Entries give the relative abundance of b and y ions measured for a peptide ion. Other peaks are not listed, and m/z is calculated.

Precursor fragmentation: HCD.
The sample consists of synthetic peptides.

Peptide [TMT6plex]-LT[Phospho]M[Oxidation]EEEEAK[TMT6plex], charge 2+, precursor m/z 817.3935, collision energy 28
moz 343.254, height 100, id b1
moz 376.276, height 68, id y1
moz 447.313, height 92, id y2
moz 524.268, height 86, id b2
moz 576.355, height 42, id y3
moz 671.304, height 9, id b3
moz 705.398, height 48, id y4
moz 800.346, height 16, id b4
moz 834.441, height 57, id y5
moz 929.389, height 16, id b5
moz 963.483, height 42, id y6
moz 1058.432, height 13, id b6
moz 1110.519, height 94, id y7
moz 1187.474, height 17, id b7
moz 1258.511, height 9, id b8
moz 1291.533, height 6, id y8

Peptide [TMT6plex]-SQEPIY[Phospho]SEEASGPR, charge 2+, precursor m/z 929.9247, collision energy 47
moz 175.119, height 45, id y1
moz 272.172, height 28, id y2
moz 317.202, height 100, id b1
moz 329.193, height 26, id y3
moz 416.225, height 20, id y4
moz 445.261, height 74, id b2
moz 487.262, height 39, id y5
moz 574.303, height 74, id b3
moz 616.305, height 17, id y6
moz 671.356, height 15, id b4
moz 745.348, height 5, id y7
moz 784.440, height 14, id b5
moz 832.380, height 6, id y8

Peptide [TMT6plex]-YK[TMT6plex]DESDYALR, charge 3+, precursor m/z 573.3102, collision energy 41
moz 175.119, height 51, id y1
moz 288.203, height 4, id y2
moz 359.240, height 4, id y3
moz 375.749, height 4, id b2++
moz 393.234, height 6, id b1
moz 433.263, height 27, id b3++
moz 497.784, height 7, id b4++
moz 522.303, height 48, id y4
moz 541.300, height 4, id b5++
moz 598.814, height 100, id b6++
moz 637.330, height 3, id y5
moz 663.349, height 4, id y9++
moz 680.345, height 16, id b7++
moz 715.864, height 8, id b8++
moz 724.362, height 8, id y6
moz 853.405, height 17, id y7
moz 865.518, height 1, id b3
moz 968.432, height 7, id y8
moz 1196.620, height 3, id b6

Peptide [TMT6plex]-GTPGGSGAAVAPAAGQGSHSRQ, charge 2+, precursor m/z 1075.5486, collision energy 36
moz 287.192, height 28, id b1
moz 303.178, height 7, id y2
moz 388.239, height 100, id b2
moz 390.210, height 11, id y3
moz 542.314, height 7, id b4
moz 599.335, height 19, id b5
moz 686.367, height 11, id b6
moz 743.389, height 14, id b7
moz 799.381, height 9, id y7
moz 814.426, height 24, id b8
moz 881.933, height 13, id y20++
moz 885.463, height 42, id b9
moz 984.531, height 56, id b10
moz 1002.514, height 20, id b21++
moz 1055.568, height 50, id b11
moz 1095.529, height 79, id y11
moz 1166.566, height 53, id y12
moz 1265.635, height 18, id y13
moz 1336.672, height 18, id y14
moz 1762.858, height 20, id y20

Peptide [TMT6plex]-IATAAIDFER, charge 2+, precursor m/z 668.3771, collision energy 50
moz 175.119, height 100, id y1
moz 304.162, height 9, id y2
moz 343.254, height 37, id b1
moz 414.291, height 25, id b2
moz 451.230, height 39, id y3
moz 515.339, height 25, id b3
moz 566.257, height 3, id y4
moz 586.376, height 27, id b4
moz 657.413, height 16, id b5
moz 770.497, height 1, id b6
moz 821.415, height 1, id y7
moz 885.524, height 3, id b7
moz 993.500, height 1, id y9

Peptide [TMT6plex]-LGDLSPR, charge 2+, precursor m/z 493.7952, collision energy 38
moz 175.119, height 26, id y1
moz 272.172, height 17, id y2
moz 343.254, height 14, id b1
moz 359.204, height 4, id y3
moz 400.276, height 4, id b2
moz 472.288, height 97, id y4
moz 515.303, height 100, id b3
moz 587.315, height 3, id y5
moz 628.387, height 21, id b4
moz 644.336, height 15, id y6
moz 715.419, height 33, id b5

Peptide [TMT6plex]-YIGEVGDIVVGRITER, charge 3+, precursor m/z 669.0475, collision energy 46
moz 175.119, height 87, id y1
moz 304.162, height 7, id y2
moz 337.701, height 1, id y5++
moz 393.234, height 76, id b1
moz 405.209, height 10, id y3
moz 415.746, height 4, id y7++
moz 465.280, height 6, id y8++
moz 506.318, height 32, id b2
moz 518.293, height 16, id y4
moz 521.822, height 45, id y9++
moz 563.339, height 37, id b3
moz 579.336, height 2, id y10++
moz 607.846, height 2, id y11++
moz 657.380, height 12, id y12++
moz 674.394, height 12, id y5
moz 692.382, height 100, id b4
moz 731.416, height 3, id y6
moz 744.425, height 1, id b12++
moz 750.412, height 6, id y14++
moz 791.450, height 12, id b5
moz 806.954, height 6, id y15++
moz 830.484, height 4, id y7
moz 848.472, height 11, id b6
moz 851.490, height 2, id b14++
moz 916.012, height 1, id b15++
moz 929.553, height 3, id y8
moz 963.498, height 80, id b7
moz 1042.637, height 2, id y9
moz 1076.583, height 6, id b8
moz 1157.664, height 4, id y10
moz 1175.651, height 2, id b9
moz 1214.685, height 3, id y11
moz 1313.754, height 1, id y12
moz 1499.818, height 1, id y14

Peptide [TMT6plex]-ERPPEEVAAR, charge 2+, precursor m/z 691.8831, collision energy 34
moz 175.119, height 100, id y1
moz 416.262, height 33, id y4
moz 515.314, height 67, id b2
moz 868.452, height 33, id y8

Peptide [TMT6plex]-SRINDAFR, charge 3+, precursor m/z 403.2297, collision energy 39
moz 175.119, height 85, id y1
moz 237.155, height 18, id b2++
moz 293.697, height 2, id b3++
moz 317.202, height 18, id b1
moz 322.187, height 24, id y2
moz 350.719, height 15, id b4++
moz 393.224, height 71, id y3
moz 408.232, height 100, id b5++
moz 443.751, height 8, id b6++
moz 446.243, height 1, id y7++
moz 473.303, height 3, id b2
moz 508.251, height 22, id y4
moz 586.387, height 2, id b3
moz 622.294, height 28, id y5
moz 700.430, height 2, id b4
moz 735.378, height 15, id y6
moz 815.457, height 7, id b5
moz 886.494, height 1, id b6